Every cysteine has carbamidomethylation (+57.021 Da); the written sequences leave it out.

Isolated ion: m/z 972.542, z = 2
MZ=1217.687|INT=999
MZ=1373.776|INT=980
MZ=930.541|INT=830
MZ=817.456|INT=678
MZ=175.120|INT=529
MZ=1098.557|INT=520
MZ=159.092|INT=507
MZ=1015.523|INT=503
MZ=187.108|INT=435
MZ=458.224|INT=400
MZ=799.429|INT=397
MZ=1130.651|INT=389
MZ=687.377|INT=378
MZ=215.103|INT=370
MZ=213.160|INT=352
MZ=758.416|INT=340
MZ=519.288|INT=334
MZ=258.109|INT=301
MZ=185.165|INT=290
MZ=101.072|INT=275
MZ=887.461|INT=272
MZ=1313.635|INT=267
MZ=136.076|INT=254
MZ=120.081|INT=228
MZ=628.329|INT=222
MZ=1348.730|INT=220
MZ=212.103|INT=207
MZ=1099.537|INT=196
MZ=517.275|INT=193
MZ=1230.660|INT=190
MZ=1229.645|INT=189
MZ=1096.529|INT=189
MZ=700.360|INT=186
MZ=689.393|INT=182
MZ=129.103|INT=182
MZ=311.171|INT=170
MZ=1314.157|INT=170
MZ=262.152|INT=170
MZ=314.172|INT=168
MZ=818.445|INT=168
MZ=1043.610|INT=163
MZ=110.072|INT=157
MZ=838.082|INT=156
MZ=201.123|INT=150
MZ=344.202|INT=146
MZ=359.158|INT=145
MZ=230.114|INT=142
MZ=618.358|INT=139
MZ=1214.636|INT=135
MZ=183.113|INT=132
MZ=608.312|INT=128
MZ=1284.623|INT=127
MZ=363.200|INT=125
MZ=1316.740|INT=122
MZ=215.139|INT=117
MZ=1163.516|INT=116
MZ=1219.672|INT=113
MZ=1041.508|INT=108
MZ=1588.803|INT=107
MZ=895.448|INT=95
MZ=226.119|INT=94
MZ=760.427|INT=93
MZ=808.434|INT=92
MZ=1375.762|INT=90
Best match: VTQEIGVSSILGAAVGVTSR
Assignment confidence: confident
PTMs: none
Molecular formula: C83H146N24O29
Calculated monoisotopic mass: 1943.0688 Da
Share of listed intensity explained: 52%
Bond coverage: 16 of 19
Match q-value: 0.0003
Source protein: FUN14 family (Tb06.4F7.90, Q586B6)
Protein positions: 43-62
Observed mass: 1943.069 Da
Explained peaks:
MZ=1217.687|INT=999 y13+
MZ=1373.776|INT=980 y15+
MZ=930.541|INT=830 y10+
MZ=817.456|INT=678 y9+
MZ=175.120|INT=529 y1+
MZ=1098.557|INT=520 ?
MZ=159.092|INT=507 ?
MZ=1015.523|INT=503 ?
MZ=187.108|INT=435 internal-VS
MZ=458.224|INT=400 b4+
MZ=799.429|INT=397 y9-H2O+
MZ=1130.651|INT=389 y12+
MZ=687.377|INT=378 ?
MZ=215.103|INT=370 ?
MZ=213.160|INT=352 ?
MZ=758.416|INT=340 ?
MZ=519.288|INT=334 y5+
MZ=258.109|INT=301 internal-QE
MZ=185.165|INT=290 ?
MZ=101.072|INT=275 Q immonium
MZ=887.461|INT=272 ?
MZ=1313.635|INT=267 ?
MZ=136.076|INT=254 ?
MZ=120.081|INT=228 ?
MZ=628.329|INT=222 b6+
MZ=1348.730|INT=220 ?
MZ=212.103|INT=207 internal-TQ-H2O
MZ=1099.537|INT=196 ?
MZ=517.275|INT=193 ?
MZ=1230.660|INT=190 ?
MZ=1229.645|INT=189 ?
MZ=1096.529|INT=189 ?
MZ=700.360|INT=186 ?
MZ=689.393|INT=182 y7+
MZ=129.103|INT=182 ?
MZ=311.171|INT=170 b3-H2O+
MZ=1314.157|INT=170 ?
MZ=262.152|INT=170 y2+
MZ=314.172|INT=168 ?
MZ=818.445|INT=168 ?
MZ=1043.610|INT=163 y11+
MZ=110.072|INT=157 ?
MZ=838.082|INT=156 ?
MZ=201.123|INT=150 b2+
MZ=344.202|INT=146 ?
MZ=359.158|INT=145 internal-TQE
MZ=230.114|INT=142 internal-TQ
MZ=618.358|INT=139 y6+
MZ=1214.636|INT=135 ?
MZ=183.113|INT=132 b2-H2O+
MZ=608.312|INT=128 ?
MZ=1284.623|INT=127 ?
MZ=363.200|INT=125 y3+
MZ=1316.740|INT=122 y14+
MZ=215.139|INT=117 ?
MZ=1163.516|INT=116 ?
MZ=1219.672|INT=113 ?
MZ=1041.508|INT=108 ?
MZ=1588.803|INT=107 ?
MZ=895.448|INT=95 ?
MZ=226.119|INT=94 ?
MZ=760.427|INT=93 y8+
MZ=808.434|INT=92 ?
MZ=1375.762|INT=90 ?

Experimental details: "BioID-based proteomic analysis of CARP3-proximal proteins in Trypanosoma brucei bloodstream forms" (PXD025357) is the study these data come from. The sample originates from Trypanosoma brucei. Recorded for this sample: material: cells; time: bloodstream form. Peptides were produced with trypsin as the protease. The measurements were made on Q Exactive. These are deconvoluted peaks, so an ion of higher charge, the precursor included, can appear at its 1+ m/z.